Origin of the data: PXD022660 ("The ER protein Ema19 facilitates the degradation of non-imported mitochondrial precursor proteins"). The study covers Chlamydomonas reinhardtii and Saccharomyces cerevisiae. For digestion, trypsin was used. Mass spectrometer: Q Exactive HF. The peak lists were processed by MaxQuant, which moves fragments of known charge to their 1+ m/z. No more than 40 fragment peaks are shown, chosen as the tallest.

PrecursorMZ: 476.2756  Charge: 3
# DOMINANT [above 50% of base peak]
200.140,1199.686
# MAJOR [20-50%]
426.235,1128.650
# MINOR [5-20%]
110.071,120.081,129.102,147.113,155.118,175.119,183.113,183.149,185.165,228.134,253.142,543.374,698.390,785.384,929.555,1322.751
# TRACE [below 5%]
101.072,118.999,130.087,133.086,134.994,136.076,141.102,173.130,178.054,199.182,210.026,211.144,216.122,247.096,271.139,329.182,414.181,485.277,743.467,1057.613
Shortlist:
- NIAAQTLGDLVRR, probability 0.99
Modified residues: none
Chemical formula: C60H107N21O19
Bonds covered: 6 of 12
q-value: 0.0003
Protein match: eIF-2-alpha kinase activator GCN1 (GCN1, P33892)
Neutral mass: 1425.805 Da
Order not shown by the fragments: N1-I2, T6-D9, L10-R12
Assigned peaks: 175.119 = y1 | 543.374 = y4 | 929.555 = y8 | 1057.613 = y9 | 1128.650 = y10 | 1199.686 = y11 | 228.134 = b2 | 698.390 = y6-NH3 | 200.140 = a2 | 271.139 = int AAQ | 101.072 = imm Q